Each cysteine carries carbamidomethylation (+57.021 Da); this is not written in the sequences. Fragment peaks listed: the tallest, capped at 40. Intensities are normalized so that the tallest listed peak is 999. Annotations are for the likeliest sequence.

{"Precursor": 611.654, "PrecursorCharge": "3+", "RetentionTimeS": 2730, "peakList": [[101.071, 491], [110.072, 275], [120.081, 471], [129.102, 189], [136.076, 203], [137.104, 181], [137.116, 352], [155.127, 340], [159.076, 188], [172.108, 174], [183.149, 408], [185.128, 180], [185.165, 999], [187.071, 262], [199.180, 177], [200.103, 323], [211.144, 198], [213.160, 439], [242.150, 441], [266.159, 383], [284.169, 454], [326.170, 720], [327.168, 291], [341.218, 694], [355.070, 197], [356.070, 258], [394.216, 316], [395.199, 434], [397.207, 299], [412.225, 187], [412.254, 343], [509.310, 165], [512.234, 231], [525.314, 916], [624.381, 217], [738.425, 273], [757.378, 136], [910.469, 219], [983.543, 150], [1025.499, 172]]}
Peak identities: 155.127: y1, 284.169: y2, 412.225: y3, 525.314: y4, 624.381: y5, 738.425: y6, 910.469: y8, 1025.499: y9, 213.160: b2, 341.218: b3, 412.254: b4, 509.310: b5, 137.116: y1-H2O, 266.159: y2-H2O, 394.216: y3-H2O, 395.199: y3-NH3, 185.165: a2, 159.076: int DA-CO, 172.108: int QA-CO, 183.149: int PL-CO, 187.071: int DA, 200.103: int QA, 211.144: int PL, 242.150: int LQ, 326.170: int PLD, 397.207: int APLD, 512.234: int PLDAD, 101.071: immonium Q
Ranking:
* LVQAPLDADGDNVLQEK[+8.0142], 99%
Calculated mass: 1831.9407 Da
Explained intensity: 80%
Cleavages seen: 12 of 16
Source protein: Kinesin-like protein KIF23 (KIF23, Q02241)
Location: 309-325
Neutral mass: 1831.940 Da

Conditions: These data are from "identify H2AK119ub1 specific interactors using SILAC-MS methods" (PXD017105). Species: Homo sapiens. SILAC-labelled 293T nuclear extract; pull-down with biotinylated H2A or H2AK119ub1 mononucleosomes on streptavidin beads; light and heavy eluates combined, in-gel digested; nano-LC-MS/MS on Easy nLC 1000 with Q Exactive. Recorded for this sample: strain: HEK293T; material: nuclear extract pull-down; extract: mononucleosome pull-down, in-gel digest; bait: H2AK119ub1 mononucleosome and unmodified H2A mononucleosome mixed. Peptides were produced with trypsin as the protease. Precursors were fragmented using HCD; instrument: Q Exactive.